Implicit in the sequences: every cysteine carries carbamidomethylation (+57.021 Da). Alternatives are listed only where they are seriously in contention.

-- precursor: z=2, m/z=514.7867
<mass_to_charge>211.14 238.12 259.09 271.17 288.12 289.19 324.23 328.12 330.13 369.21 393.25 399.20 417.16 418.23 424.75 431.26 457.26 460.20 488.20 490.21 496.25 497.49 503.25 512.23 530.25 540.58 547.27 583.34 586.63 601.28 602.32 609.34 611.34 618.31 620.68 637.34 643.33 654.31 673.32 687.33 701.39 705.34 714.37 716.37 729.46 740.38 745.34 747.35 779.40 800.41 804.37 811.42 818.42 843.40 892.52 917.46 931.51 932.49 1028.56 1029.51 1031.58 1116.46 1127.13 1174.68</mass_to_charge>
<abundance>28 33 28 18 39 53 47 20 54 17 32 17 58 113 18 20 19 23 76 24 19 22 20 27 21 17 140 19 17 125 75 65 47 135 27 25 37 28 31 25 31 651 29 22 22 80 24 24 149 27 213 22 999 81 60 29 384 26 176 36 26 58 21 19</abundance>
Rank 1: PLLSAEEAAK, high
Mods: none
Chemical formula: C45H77N11O16
Monoisotopic mass: 1027.5550 Da
Error: +3.8 ppm
Backbone bonds with an ion: 8 of 9
Organism: Mus musculus
Ion assignments: b2 = 211.14; internal EE = 259.09; internal SAE = 288.12; y3 = 289.19; b3 = 324.23; internal AEE = 330.13; b4-H2O = 393.25; internal SAEE = 417.16; y4 = 418.23; y5 = 547.27; y6-NH3 = 601.28; b6 = 611.34; y6 = 618.31; y7-H2O = 687.33; y7 = 705.34; b7 = 740.38; y8-H2O = 800.41; b8 = 811.42; y8 = 818.42; y9 = 931.51; p = 1028.56

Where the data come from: Biological source: Mus musculus. Conditions of this sample: treatment: proximity-dependent biotinylation of Lima1 interactors; extract: anti-biotin antibody enrichment of biotinylated peptides. enzyme=trypsin. Spectrometer: timsTOF Pro. Charge deconvolution was applied to those fragments whose charge was readable.